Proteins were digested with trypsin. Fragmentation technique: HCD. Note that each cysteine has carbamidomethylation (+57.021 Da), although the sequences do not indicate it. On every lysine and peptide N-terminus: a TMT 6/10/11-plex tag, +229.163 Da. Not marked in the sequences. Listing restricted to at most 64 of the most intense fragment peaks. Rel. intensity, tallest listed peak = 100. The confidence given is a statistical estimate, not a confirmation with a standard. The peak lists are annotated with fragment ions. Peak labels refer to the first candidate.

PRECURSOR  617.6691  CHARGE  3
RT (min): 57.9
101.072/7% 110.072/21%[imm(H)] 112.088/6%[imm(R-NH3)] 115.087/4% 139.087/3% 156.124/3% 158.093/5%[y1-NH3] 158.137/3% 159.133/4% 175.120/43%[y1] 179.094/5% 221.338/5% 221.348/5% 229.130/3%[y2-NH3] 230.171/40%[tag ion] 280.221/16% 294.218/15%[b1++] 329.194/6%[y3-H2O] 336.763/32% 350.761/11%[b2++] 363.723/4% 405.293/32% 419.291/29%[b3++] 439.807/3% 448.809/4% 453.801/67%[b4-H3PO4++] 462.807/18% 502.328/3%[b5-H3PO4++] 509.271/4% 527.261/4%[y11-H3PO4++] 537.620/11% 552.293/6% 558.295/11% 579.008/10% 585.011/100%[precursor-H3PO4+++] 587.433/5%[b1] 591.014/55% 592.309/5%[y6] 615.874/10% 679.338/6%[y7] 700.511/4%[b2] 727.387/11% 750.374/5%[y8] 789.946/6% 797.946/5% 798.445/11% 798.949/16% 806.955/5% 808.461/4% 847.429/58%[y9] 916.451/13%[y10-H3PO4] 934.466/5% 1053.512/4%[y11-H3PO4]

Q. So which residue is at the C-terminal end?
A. That is arginine (R).

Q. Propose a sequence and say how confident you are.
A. KLHS(+79.97)PASSASTAR, secure

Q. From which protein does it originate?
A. TBC1 domain family member 8B (Tbc1d8b, A3KGB4), residues 1031 to 1043.

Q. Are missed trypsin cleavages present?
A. Count: 1. Location: after K1.

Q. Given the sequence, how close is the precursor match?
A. m/z (calc) = 617.6678; error = +2.0 ppm.